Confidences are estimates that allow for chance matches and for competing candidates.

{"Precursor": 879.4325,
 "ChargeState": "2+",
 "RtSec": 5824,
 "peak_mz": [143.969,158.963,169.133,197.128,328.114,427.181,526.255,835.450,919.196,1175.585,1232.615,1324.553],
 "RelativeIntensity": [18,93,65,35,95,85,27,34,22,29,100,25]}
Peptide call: DDPVVGPDQPYSIVEK (very likely)
Mass error: -0.9 ppm
Cleavages seen: 5 of 15
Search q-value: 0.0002
From protein: Medium-chain fatty acid ethyl ester synthase/esterase 2 (EHT1, P38295)
Position in protein: 394-409
Taxon: Saccharomyces cerevisiae
Measured neutral mass: 1756.850 Da
Identified fragments: 835.450 is y7, 1175.585 is y10, 1232.615 is y11, 328.114 is b3, 427.181 is b4, 526.255 is b5, 169.133 is internal PV-28, 197.128 is internal PV

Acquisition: Taxon: Saccharomyces cerevisiae. Experimental condition: material: whole cell lysate, affinity pulldown eluate; medium: YPD; time: mid-exponential phase. The sample was digested using trypsin. Which instrument? Q Exactive.